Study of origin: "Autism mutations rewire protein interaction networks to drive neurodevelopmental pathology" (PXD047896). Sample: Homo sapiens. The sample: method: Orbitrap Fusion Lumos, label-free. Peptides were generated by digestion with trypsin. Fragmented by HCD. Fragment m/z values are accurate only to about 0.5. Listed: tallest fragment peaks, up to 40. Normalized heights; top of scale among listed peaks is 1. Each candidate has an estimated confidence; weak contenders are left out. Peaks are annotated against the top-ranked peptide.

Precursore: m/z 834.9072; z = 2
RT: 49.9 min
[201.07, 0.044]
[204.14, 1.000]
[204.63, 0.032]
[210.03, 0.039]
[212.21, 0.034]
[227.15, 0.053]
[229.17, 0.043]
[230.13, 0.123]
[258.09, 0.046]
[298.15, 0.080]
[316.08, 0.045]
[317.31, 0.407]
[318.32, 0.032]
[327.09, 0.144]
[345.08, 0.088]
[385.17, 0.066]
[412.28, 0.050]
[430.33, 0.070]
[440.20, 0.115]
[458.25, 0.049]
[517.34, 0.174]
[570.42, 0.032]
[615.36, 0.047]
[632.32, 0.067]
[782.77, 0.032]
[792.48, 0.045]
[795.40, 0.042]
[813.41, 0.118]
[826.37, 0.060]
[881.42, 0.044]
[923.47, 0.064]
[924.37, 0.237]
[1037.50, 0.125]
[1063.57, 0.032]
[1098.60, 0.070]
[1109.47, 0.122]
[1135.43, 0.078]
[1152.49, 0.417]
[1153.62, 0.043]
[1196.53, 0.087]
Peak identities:
204.14  y2+ +GK
317.31  y3+ +I
430.33  y4+ +L
517.34  y5+ +S
230.13  b1+ +[Carbamyl]-W
795.40  b5+
924.37  b6+ +E
1152.49  b8+ +ID
412.28  y4-H2O+
458.25  b3-H2O+
1135.43  b8-NH3+
1037.50  b7+ or y9+
1153.62  b8+ isotope
Peptide candidates:
1. [Carbamyl]-WMDRYEIDSLIGK	probable
Modified residues: carbamylation on the N-terminus
Monoisotopic mass: 1667.7977 Da
Intensity explained: 63%
Backbone bonds with an ion: 7 of 12
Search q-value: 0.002
From protein: Dual specificity tyrosine-phosphorylation-regulated kinase 1A (DYRK1A, Q13627)
Protein positions: 155-167
Protein's organism: Homo sapiens
Precursor neutral mass: 1667.800 Da